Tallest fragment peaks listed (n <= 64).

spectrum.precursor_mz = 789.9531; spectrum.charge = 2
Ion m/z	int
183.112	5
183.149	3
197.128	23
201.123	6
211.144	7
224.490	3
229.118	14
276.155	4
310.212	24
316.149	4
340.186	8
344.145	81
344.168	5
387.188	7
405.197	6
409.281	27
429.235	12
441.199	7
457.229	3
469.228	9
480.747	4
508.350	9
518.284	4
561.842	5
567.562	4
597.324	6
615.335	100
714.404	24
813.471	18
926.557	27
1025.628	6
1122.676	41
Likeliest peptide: IDDLPVLVVPLEEK (99%)
Modifications: none
Intensity explained: 96%
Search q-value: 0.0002
From protein: Gamma-glutamyl phosphate reductase (proA, Q8KCE9)
Measured neutral mass: 1577.892 Da
Residues whose order the peaks leave open: I1-D2, E13-K14
Explained peaks: 183.15 (int(LP-CO)); 197.13 (int(PV)); 201.12 (a2); 211.14 (int(LP)); 229.12 (b2); 276.16 (y2); 310.21 (int(LPV)); 316.15 (a3); 340.19 (int(PLE)); 344.15 (b3); 387.19 (y3-H2O); 405.20 (y3); 409.28 (int(PVLV)); 429.24 (a4); 441.20 (int(DDLP)); 457.23 (b4); 469.23 (int(PLEE)); 508.35 (int(PVLVV)); 518.28 (y4); 561.84 (y10++); 597.32 (y5-H2O); 615.34 (y5); 714.40 (y6); 813.47 (y7); 926.56 (y8); 1025.63 (y9); 1122.68 (y10)

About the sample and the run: Sample organism: Chlorobaculum tepidum TLS. The sample: material: extracellular sulfur globules; time: 20 hours post incubation. Digestion of the proteins employed trypsin. How were the ions fragmented? By HCD.